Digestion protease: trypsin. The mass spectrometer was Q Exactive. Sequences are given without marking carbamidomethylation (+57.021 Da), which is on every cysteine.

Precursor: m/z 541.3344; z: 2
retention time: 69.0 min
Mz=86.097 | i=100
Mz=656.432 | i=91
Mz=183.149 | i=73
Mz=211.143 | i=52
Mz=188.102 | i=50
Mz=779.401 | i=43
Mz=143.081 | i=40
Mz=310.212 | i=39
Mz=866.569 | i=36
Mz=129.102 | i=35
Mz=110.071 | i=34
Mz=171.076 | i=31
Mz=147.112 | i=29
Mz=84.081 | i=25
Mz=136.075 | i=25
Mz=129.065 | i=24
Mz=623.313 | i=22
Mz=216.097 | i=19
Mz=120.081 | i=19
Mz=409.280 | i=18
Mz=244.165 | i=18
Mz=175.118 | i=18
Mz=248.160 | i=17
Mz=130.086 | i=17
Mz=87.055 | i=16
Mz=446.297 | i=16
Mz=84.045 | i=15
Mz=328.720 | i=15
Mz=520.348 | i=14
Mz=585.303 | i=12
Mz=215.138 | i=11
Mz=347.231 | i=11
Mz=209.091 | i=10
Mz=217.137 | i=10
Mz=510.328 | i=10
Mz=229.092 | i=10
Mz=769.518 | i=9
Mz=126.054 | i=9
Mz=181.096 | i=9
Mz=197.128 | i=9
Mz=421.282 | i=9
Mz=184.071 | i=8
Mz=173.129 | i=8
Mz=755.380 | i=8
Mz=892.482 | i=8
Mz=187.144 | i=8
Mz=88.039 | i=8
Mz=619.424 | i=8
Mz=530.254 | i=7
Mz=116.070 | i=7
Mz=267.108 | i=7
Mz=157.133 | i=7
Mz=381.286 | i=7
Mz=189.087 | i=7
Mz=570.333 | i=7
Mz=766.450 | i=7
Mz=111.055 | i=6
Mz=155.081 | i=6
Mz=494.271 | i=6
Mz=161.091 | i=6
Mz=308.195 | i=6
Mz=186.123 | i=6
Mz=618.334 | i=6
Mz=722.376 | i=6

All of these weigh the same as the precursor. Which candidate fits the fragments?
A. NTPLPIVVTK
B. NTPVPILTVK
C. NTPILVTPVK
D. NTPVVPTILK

Final answer: A, NTPLPIVVTK. How many b and y ions does each candidate match? 9 for A, 5 for B, 6 for C and 4 for D.

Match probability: 99%
Ion assignments: 84.081 Imm-K-NH3; 86.097 Imm-L/I; 87.055 a1+; 129.102 y1-H2O+; 130.086 y1-NH3+; 147.112 y1+; 188.102 a2+; 216.097 b2+; 248.160 y2+; 308.195 internal-PLP; 310.212 internal-PIV; 328.720 y6++; 347.231 y3+; 409.280 internal-PIVV; 421.282 internal-PLPI; 446.297 y4+; 510.328 internal-PIVVT; 520.348 internal-PLPIV; 656.432 y6+; 769.518 y7+; 866.569 y8+